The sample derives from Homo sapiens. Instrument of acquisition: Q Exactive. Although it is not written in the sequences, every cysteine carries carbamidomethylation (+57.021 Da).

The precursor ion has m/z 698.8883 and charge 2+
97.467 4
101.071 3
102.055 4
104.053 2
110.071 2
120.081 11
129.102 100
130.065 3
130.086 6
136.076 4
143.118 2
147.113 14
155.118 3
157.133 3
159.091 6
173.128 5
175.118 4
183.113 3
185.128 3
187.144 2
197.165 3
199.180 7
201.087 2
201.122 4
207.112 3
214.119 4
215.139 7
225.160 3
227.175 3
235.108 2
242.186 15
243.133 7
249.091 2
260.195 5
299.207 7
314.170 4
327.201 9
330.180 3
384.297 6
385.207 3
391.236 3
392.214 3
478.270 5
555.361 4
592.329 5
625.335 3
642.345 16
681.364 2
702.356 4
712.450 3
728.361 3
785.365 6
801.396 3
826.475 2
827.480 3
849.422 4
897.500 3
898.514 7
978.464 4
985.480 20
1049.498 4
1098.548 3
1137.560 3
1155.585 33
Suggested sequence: LKGISICFSMLK
Chance of being right: 0.99
Modified residues: only the fixed ones; Elemental formula: C63H109N15O16S2; Calculated mass: 1395.7618 Da; Matched intensity: 58%; Taxon: Homo sapiens; Observed mass: 1395.762 Da; Residues whose order the peaks leave open: S5-I6
Matched peaks: Imm-M (104.053); Imm-F (120.081); y1-H2O (129.102); y1-NH3 (130.086); y1 (147.113); b2-NH3 (225.160); b2 (242.186); y2 (260.195); b3 (299.207); y3 (391.236); y4 (478.270); y5 (625.335); y11^2+ (642.345); y6 (785.365); y8 (985.480); y10 (1155.585)